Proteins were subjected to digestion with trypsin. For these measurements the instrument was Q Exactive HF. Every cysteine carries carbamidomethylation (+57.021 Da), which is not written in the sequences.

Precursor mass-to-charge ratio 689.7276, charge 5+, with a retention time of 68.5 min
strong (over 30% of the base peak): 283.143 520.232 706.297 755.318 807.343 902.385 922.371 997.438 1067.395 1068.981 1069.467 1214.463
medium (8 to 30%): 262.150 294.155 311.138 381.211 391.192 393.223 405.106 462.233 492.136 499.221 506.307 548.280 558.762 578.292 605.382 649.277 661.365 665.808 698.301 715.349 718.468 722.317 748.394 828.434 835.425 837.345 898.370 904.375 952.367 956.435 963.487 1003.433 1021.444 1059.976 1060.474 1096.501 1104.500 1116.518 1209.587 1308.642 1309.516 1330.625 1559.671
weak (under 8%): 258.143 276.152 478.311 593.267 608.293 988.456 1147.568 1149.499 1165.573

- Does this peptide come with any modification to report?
  No.

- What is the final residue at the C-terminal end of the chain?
  That is arginine (R).

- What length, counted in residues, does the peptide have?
  Residue count: 30.

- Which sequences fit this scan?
  LVVGHVLSCEDVPETHLHLCQVDTGEEESR
Estimated confidence: 0.99

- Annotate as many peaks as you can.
  m/z 262.150: y2
m/z 391.192: y3
m/z 520.232: y4
m/z 649.277: y5
m/z 706.297: y6
m/z 807.343: y7
m/z 922.371: y8
m/z 1021.444: y9
m/z 1149.499: y10
m/z 1309.516: y11
m/z 1559.671: y13
m/z 1068.981: y18^2
m/z 506.307: b5
m/z 1209.587: b11
m/z 1003.433: y9-H2O
m/z 1059.976: y18-H2O^2
m/z 1060.474: y18-NH3^2
m/z 478.311: a5
m/z 294.155: internal VGH
m/z 393.223: internal VVGH
m/z 405.106: internal CED
m/z 492.136: internal SCED
m/z 578.292: internal PETHL
m/z 715.349: internal PETHLH

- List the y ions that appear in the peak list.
  y2, y3, y4, y5, y6, y7, y8, y9, y10, y11, y13 and y18.